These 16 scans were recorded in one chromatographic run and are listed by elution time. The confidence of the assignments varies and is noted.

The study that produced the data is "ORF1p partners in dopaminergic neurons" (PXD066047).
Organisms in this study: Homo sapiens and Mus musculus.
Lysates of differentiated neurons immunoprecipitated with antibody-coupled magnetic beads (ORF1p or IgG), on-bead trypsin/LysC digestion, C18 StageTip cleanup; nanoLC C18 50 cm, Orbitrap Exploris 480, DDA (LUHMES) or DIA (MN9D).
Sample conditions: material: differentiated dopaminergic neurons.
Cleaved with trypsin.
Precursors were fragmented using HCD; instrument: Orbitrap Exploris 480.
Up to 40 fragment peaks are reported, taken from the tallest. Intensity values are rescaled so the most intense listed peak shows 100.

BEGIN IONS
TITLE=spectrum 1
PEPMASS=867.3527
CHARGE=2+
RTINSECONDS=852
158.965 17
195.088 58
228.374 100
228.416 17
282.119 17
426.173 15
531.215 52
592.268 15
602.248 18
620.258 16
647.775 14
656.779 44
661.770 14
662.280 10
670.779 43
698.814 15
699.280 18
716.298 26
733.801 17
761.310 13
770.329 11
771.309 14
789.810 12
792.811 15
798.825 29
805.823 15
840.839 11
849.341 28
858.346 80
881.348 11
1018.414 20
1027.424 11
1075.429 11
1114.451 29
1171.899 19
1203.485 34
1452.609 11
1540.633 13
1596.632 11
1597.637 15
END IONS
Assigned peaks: 531.215 (y6) | 716.298 (y8 +GQ) | 1027.424 (y11 +SSH) | 1114.451 (y12 +S) | 1452.609 (y16) | 1596.632 (y18 +GS) | 798.825 (y18 2+) | 195.088 (b2 +HG) | 282.119 (b3 +S) | 426.173 (b5 +GS) | 620.258 (b7 +GH) | 881.348 (b10 +SSS) | 1018.414 (b11 +H) | 1075.429 (b12 +G) | 1203.485 (b13 +Q) | 602.248 (b13 2+) | 670.779 (b14 2+ +H) | 699.280 (b15 2+ +G) | 771.309 (b17 2+ +SG) | 761.310 (y17-H2O 2+) | 789.810 (y18-H2O 2+) | 661.770 (b14-H2O 2+) | 733.801 (b16-H2O 2+) | 805.823 (b18-H2O 2+) | 858.346 (precursor-H2O 2+) | 1597.637 (y18 isotope)
Candidate: HGSGSGHSSSHGQHGSGSS 99%
Theoretical neutral mass: 1732.6898 Da
Bonds covered: 13 of 18
Protein: Hornerin (HRNR, Q86YZ3)
Protein positions: 312-330

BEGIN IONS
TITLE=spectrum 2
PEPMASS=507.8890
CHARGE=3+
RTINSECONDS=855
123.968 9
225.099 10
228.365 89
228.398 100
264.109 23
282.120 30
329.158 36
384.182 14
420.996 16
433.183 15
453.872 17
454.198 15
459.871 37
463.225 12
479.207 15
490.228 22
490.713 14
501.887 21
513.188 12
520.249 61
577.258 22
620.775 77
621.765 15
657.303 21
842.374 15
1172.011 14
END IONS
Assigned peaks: 463.225 (y5) | 520.249 (y6 +G) | 657.303 (y7 +H) | 329.158 (y7 2+) | 842.374 (y9 +GQ) | 490.228 (y10 2+ +H) | 577.258 (y12 2+ +SS) | 620.775 (y13 2+ +S) | 459.871 (y14 3+ +H) | 282.120 (b3 +SGH) | 433.183 (b9 2+) | 384.182 (y8-H2O 2+) | 264.109 (b3-H2O) | 501.887 (precursor-H2O 3+) | 225.099 (internal HS)
Candidate: SGHSSSHGQHGSGSGR 90%
Theoretical neutral mass: 1520.6465 Da
Bonds covered: 8 of 15
Protein: Hornerin (HRNR, Q86YZ3)
Protein positions: 2192-2207

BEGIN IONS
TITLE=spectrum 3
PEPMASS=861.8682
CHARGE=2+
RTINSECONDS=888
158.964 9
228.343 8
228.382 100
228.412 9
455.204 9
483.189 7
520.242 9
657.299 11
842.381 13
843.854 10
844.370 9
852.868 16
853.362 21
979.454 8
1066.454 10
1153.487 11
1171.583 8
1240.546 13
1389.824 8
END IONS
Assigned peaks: 520.242 (y6) | 657.299 (y7 +H) | 842.381 (y9 +GQ) | 979.454 (y10 +H) | 1066.454 (y11 +S) | 1153.487 (y12 +S) | 1240.546 (y13 +S) | 483.189 (b6) | 852.868 (precursor-H2O 2+) | 853.362 (precursor-NH3 2+)
Candidate: GSGSGHSSSHGQHGSGSGR 90%
Theoretical neutral mass: 1721.7214 Da
Bonds covered: 7 of 18
Protein: Hornerin (HRNR, Q86YZ3)
Protein positions: 2189-2207

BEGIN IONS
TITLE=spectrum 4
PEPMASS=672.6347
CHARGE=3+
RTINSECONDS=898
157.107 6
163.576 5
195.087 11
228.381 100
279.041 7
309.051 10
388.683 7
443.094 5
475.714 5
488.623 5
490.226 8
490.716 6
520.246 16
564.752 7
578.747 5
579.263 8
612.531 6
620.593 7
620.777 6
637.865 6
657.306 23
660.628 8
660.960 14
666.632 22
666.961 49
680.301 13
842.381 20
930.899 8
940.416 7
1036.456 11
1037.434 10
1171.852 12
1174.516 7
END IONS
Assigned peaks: 520.246 (y6) | 657.306 (y7 +H) | 842.381 (y9 +GQ) | 490.226 (y10 2+ +H) | 620.777 (y13 2+ +SSS) | 388.683 (b8 2+) | 475.714 (b10 2+ +SS) | 1037.434 (b11 +S) | 1174.516 (b12 +H) | 680.301 (b14 2+ +GQ) | 157.107 (y1-H2O) | 578.747 (b12-H2O 2+) | 666.632 (precursor-H2O 3+) | 666.961 (precursor-NH3 3+) | 195.087 (internal HG)
Candidate: RHGSGSGHSSSHGQHGSGSGR 90%
Theoretical neutral mass: 2014.8815 Da
Bonds covered: 6 of 20
Protein: Hornerin (HRNR, Q86YZ3)
Protein positions: 2187-2207

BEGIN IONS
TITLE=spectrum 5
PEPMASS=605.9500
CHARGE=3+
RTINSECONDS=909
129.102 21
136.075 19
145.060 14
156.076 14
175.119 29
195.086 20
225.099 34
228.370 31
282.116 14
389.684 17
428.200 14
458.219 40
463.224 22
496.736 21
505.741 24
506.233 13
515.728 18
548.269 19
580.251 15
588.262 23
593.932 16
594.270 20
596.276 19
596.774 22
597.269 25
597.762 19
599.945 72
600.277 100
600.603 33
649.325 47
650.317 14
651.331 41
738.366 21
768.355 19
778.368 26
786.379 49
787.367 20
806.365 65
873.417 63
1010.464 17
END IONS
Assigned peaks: 175.119 (y1 +R) | 548.269 (y5) | 649.325 (y6 +T) | 786.379 (y7 +H) | 873.417 (y8 +S) | 1010.464 (y9 +H) | 505.741 (y9 2+) | 806.365 (b8) | 515.728 (b10 2+ +HS) | 428.200 (y8-H2O 2+) | 496.736 (y9-H2O 2+) | 778.368 (a8) | 599.945 (precursor-H2O 3+) | 600.277 (precursor-NH3 3+) | 145.060 (internal SG) | 195.086 (internal GH) | 225.099 (internal HS)
Candidate: RSGHSGSHHSHTTSQGR 90%
Theoretical neutral mass: 1814.8269 Da
Bonds covered: 6 of 16
Protein: Filaggrin (FLG, P20930)

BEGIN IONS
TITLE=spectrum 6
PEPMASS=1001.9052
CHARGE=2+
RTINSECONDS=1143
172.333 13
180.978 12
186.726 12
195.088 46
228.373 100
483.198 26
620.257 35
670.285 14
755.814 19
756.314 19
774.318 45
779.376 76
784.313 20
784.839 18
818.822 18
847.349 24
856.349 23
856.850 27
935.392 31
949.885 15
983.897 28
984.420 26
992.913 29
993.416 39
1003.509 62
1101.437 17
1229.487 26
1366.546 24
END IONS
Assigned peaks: 774.318 (y8) | 195.088 (b2 +HG) | 483.198 (b6) | 620.257 (b7 +H) | 1101.437 (b12) | 1229.487 (b13 +Q) | 1366.546 (b14 +H) | 755.814 (b16 2+ +GS) | 784.313 (b17 2+ +G) | 856.349 (b19 2+ +SG) | 756.314 (y8-H2O) | 818.822 (b18-H2O 2+) | 847.349 (b19-H2O 2+) | 992.913 (precursor-H2O 2+) | 856.850 (b19 2+ isotope) | 993.416 (precursor-H2O 2+ isotope)
Candidate: HGSGSGHSSSYGQHGSGSGWS 90%
Theoretical neutral mass: 2001.7950 Da
Bonds covered: 9 of 20
Protein: Hornerin (HRNR, Q86YZ3)

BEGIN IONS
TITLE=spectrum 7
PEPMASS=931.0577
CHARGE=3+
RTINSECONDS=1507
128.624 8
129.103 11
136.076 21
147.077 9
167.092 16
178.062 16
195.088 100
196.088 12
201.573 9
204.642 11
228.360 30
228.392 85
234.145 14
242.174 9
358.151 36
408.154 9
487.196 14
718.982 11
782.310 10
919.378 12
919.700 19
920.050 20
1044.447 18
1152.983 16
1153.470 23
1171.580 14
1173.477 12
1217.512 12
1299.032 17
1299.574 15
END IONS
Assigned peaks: 234.145 (y2 +SK) | 1044.447 (y11) | 1152.983 (y24 2+) | 1217.512 (y25 2+ +E) | 1299.032 (y26 2+ +Y) | 195.088 (b2 +GH) | 358.151 (b3 +Y) | 487.196 (b4 +E) | 129.103 (y1-H2O) | 167.092 (a2) | 136.076 (Imm-Y) | 196.088 (b2 isotope)
Candidate: GHYESGSGQTSGFGQ(+0.98)HESGSGQSSGYSK 20%; or GHYESGSGQ(+0.98)TSGFGQHESGSGQSSGYSK 20%; or GHYESGSGQTSGFGQHESGSGQSSGYSK at M+1 10%

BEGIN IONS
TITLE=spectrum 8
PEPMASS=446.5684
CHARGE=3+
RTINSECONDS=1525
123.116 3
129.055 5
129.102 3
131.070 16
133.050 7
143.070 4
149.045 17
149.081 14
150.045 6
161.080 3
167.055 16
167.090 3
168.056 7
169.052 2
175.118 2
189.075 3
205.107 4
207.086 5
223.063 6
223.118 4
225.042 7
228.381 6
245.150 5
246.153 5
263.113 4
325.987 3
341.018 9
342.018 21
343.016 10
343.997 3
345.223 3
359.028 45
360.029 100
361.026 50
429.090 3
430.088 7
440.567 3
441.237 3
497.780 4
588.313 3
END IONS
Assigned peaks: 175.118 (y1 +R) | 345.223 (y3 +AV) | 588.313 (y6 +GAD) | 441.237 (y8 2+ +RH) | 497.780 (y9 2+ +I) | 440.567 (precursor-H2O 3+)
Candidate: EDVIRHGADAVR 65%

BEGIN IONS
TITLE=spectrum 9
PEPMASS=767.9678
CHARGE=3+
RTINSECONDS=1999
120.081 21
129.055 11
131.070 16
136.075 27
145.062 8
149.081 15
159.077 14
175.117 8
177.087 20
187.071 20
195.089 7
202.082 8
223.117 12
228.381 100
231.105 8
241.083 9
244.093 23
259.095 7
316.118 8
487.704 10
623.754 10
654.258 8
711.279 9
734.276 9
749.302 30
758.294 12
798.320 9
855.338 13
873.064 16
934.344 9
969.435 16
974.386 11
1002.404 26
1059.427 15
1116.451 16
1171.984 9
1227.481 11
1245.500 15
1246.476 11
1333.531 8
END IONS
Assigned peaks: 177.087 (y2 +AS) | 202.082 (b3 +GGS) | 654.258 (b9) | 711.279 (b10 +G) | 798.320 (b11 +S) | 855.338 (b12 +G) | 1002.404 (b13 +F) | 1059.427 (b14 +G) | 1116.451 (b15 +G) | 1245.500 (b16 +E) | 159.077 (y2-H2O) | 1227.481 (b16-H2O) | 758.294 (b20-H2O 2+) | 244.093 (internal GGE) | 120.081 (Imm-F) | 136.075 (Imm-Y)
Candidate: GGSGGSHGGGSGFGGESGGSYGGGEEAS 90%
Theoretical neutral mass: 2300.8802 Da
Bonds covered: 10 of 27
Protein: Keratin, type I cytoskeletal 9 (KRT9, P35527)
Protein positions: 580-607

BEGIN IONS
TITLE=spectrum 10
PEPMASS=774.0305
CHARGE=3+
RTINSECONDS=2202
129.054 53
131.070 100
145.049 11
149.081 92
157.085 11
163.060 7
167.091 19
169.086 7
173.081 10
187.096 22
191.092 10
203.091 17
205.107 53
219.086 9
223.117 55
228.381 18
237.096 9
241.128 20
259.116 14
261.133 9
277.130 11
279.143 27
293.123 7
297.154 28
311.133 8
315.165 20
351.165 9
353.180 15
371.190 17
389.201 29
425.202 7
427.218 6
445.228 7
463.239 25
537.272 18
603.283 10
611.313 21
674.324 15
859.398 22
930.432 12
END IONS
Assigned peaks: 603.283 (y6) | 674.324 (y7 +A) | 859.398 (y9 +GQ) | 930.432 (y10 +A)
Candidate: GNEAGRFGQGAHHAAGQAGNEAGR 60%

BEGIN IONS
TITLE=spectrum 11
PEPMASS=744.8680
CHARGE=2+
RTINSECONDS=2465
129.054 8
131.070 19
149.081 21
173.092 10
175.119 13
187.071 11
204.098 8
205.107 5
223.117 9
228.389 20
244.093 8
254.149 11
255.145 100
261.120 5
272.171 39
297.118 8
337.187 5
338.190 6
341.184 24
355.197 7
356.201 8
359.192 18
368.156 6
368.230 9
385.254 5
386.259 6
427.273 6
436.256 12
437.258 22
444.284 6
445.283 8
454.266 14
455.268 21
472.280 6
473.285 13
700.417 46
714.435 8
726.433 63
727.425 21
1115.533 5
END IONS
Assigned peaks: 204.098 (y2 +QG) | 261.120 (y3 +G) | 1115.533 (b13) | 187.071 (y2-NH3) | 244.093 (y3-NH3) | 297.118 (b4-H2O) | 368.156 (b5-H2O) | 173.092 (a2)
Candidate: EAGGAAGSKVSEALGQG 60%

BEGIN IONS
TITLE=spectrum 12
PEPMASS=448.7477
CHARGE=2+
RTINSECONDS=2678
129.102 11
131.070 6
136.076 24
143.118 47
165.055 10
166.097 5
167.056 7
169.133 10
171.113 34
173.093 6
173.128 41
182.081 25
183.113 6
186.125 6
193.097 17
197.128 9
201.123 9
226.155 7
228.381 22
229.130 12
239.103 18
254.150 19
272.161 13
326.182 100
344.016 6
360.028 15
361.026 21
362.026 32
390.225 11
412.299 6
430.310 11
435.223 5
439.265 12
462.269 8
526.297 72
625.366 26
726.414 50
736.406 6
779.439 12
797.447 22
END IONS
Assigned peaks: 182.081 (y1 +Y) | 239.103 (y2 +G) | 435.223 (y4 +PV) | 186.125 (b2 +GK) | 462.269 (b4 +IY) | 136.076 (Imm-Y)
Candidate: GKIYPVGY 70%

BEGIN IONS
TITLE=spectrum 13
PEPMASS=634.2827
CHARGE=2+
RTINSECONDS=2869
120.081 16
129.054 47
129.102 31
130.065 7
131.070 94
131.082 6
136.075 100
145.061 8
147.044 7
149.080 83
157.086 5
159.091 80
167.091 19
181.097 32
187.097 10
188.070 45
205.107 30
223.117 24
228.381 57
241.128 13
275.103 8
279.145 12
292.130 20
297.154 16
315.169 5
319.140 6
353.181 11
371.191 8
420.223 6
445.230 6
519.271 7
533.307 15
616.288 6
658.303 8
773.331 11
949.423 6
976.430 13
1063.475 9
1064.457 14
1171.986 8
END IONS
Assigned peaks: 319.140 (y2 +NW) | 976.430 (y8) | 292.130 (b2 +YQ) | 420.223 (b3 +K) | 533.307 (b4 +L) | 353.181 (b6 2+ +GD) | 949.423 (b8 +ED) | 1063.475 (b9 +N) | 275.103 (b2-NH3) | 136.075 (Imm-Y) | 159.091 (Imm-W)
Candidate: YQKLGDEDNW 90%
Theoretical neutral mass: 1266.5517 Da
Bonds covered: 6 of 9
Protein: Desmocollin-1 (DSC1, Q08554)
Protein positions: 508-517

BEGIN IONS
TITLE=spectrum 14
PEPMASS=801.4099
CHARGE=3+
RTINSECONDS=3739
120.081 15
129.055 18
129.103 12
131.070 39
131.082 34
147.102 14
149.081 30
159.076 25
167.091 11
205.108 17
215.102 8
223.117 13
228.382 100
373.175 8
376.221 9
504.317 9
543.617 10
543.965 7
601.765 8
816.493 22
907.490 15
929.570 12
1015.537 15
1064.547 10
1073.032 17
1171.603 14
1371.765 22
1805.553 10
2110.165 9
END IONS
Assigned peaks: 376.221 (y4) | 504.317 (y5 +K) | 816.493 (y9) | 929.570 (y10 +L) | 1371.765 (y14) | 907.490 (y19 2+) | 1015.537 (y21 2+ +TD) | 1073.032 (y22 2+ +D) | 159.076 (b2 +SA) | 373.175 (b4 +VD) | 129.103 (y1-H2O) | 1064.547 (y22-NH3 2+) | 131.082 (a2)
Candidate: SAVDTDGNGTINAQELGAALKATGK 90%
Theoretical neutral mass: 2401.2085 Da
Bonds covered: 9 of 24
Protein: Calmodulin-like protein 5 (CALML5, Q9NZT1)
Protein positions: 18-42

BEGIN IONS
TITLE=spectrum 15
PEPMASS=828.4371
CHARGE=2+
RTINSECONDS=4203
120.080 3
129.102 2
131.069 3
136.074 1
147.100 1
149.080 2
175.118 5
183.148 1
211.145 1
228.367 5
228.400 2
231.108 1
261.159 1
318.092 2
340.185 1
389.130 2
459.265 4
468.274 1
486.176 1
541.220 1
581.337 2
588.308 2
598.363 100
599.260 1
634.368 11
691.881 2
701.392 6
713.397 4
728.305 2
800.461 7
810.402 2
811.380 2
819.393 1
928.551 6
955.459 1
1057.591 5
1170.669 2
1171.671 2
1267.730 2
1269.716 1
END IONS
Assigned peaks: 175.118 (y1 +R) | 459.265 (y4 +GIN) | 588.308 (y5 +E) | 701.392 (y6 +I) | 800.461 (y7 +V) | 928.551 (y8 +K) | 1057.591 (y9 +E) | 1170.669 (y10 +I) | 1267.730 (y11 +P) | 634.368 (y11 2+) | 691.881 (y12 2+ +D) | 389.130 (b4) | 486.176 (b5 +P) | 599.260 (b6 +I) | 728.305 (b7 +E) | 955.459 (b9 +KV) | 318.092 (internal SDD) | 340.185 (internal PIE) | 1171.671 (y10 isotope)
Candidate: ASDDPIEKVIEGINR 99%
Theoretical neutral mass: 1654.8526 Da
Bonds covered: 10 of 14
Protein: Suprabasin (SBSN, Q6UWP8)
Protein positions: 24-38

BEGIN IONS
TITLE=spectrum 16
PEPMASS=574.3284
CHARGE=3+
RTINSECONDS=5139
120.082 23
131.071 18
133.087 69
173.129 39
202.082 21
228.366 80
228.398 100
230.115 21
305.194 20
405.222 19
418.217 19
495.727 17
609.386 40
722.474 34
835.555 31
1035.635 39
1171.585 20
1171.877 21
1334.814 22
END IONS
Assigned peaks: 609.386 (y5) | 305.194 (y5 2+) | 722.474 (y6 +I) | 835.555 (y7 +L) | 1035.635 (y9 +EA) | 173.129 (a2)
Candidate: VTQNSGVEALIHAILR 90%
Theoretical neutral mass: 1719.9632 Da
Bonds covered: 4 of 15